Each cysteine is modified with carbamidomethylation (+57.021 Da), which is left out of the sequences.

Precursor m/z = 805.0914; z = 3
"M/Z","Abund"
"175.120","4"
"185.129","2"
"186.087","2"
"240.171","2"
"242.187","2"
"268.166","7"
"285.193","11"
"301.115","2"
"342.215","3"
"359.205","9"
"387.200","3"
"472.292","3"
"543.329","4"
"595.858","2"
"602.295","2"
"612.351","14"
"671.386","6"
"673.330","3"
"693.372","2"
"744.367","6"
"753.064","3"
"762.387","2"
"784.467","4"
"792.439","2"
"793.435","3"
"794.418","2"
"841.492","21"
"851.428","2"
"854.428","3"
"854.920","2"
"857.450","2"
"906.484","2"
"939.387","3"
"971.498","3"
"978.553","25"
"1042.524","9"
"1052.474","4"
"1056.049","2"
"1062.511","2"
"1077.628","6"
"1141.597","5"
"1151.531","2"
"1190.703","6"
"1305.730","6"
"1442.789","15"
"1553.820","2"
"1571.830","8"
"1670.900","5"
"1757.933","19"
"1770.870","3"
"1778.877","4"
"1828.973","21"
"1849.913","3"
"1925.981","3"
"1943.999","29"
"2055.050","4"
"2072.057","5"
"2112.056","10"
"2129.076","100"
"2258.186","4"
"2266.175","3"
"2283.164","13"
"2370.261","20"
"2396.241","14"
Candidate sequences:
1. LK[Carbamyl]GQDASVEHDIVHGLQALPSR, 85%
2. anything else, 15%
Modifications: carbamylation on K2; Chemical formula: C103H169N33O34; Calculated mass: 2412.2510 Da; Protein's organism: Enterobacter cloacae; Order not shown by the fragments: L1-K2, P20-S21
Identified fragments:
y1: 175.12
y3: 359.21
y4: 472.29
y5: 543.33
y6: 671.39
y7: 784.47
y8: 841.49
y9: 978.55
y10: 1077.63
y11: 1190.70
y11++: 595.86
y12: 1305.73
y13: 1442.79
y14: 1571.83
y15: 1670.90
y16: 1757.93
y17: 1828.97
y18: 1944.00
y19: 2072.06
y20: 2129.08
b2: 285.19
b3: 342.22
b19: 2055.05
y14-H2O: 1553.82
y17-NH3++: 906.48
y18-H2O: 1925.98
y20-NH3: 2112.06
y21-NH3: 2283.16
y21-H2O++: 1141.60
b2-NH3: 268.17
internal-AL: 185.13
internal-GQ: 186.09
internal-GQD: 301.12

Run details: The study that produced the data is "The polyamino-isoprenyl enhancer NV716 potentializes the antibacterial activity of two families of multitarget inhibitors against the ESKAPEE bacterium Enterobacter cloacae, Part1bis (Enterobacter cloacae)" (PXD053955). Sample source (organism): Enterobacter cloacae. Sample conditions: strain: ATCC 23355; material: cell lysate; extract: streptavidin enrichment of click-labelled proteins. The enzyme used for digestion was trypsin. Instrument = Q Exactive Plus. Fragment peaks have been charge-reduced to 1+ wherever their charge could be determined.